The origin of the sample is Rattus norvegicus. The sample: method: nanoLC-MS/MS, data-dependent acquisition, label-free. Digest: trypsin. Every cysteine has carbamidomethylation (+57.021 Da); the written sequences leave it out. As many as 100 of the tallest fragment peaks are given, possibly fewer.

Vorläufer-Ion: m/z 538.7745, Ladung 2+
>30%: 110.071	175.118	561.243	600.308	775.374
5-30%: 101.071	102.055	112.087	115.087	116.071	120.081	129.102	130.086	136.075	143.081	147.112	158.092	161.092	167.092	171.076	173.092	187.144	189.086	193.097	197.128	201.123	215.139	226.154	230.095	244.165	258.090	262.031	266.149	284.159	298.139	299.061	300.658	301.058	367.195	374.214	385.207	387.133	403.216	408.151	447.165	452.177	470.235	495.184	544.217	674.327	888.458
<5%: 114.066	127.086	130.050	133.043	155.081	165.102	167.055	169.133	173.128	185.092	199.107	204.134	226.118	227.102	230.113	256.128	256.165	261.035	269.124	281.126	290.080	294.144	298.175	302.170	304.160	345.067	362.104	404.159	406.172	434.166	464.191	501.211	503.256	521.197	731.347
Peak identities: [(102.055, "imm(E)"), (112.087, "imm(R-NH3)"), (133.043, "imm(C(cam))"), (158.092, "y1-NH3+"), (161.092, "a2+"), (171.076, "b2-H2O+"), (175.118, "y1+"), (187.144, "internal-TI-CO"), (189.086, "b2+"), (197.128, "internal-TI-H2O"), (215.139, "internal-TI"), (230.095, "internal-PC-CO"), (258.090, "internal-PC"), (281.126, "y4++"), (284.159, "b3-H2O+"), (290.080, "internal-CE"), (302.170, "b3+"), (304.160, "y2+"), (385.207, "b4-H2O+"), (387.133, "internal-PCE"), (403.216, "b4+"), (447.165, "y3-NH3+"), (464.191, "y3+"), (544.217, "y4-NH3+"), (561.243, "y4+"), (674.327, "y5+"), (775.374, "y6+"), (888.458, "y7+")]
Peptide: STITIPCER (99%)
Modifications: only the fixed ones
Elemental formula: C44H77N13O16S
Calculated mass: 1075.5332 Da
Bond coverage: 7 of 8
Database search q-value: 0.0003
Protein's organism: Rattus norvegicus
Residues the ladder does not order: S1-T2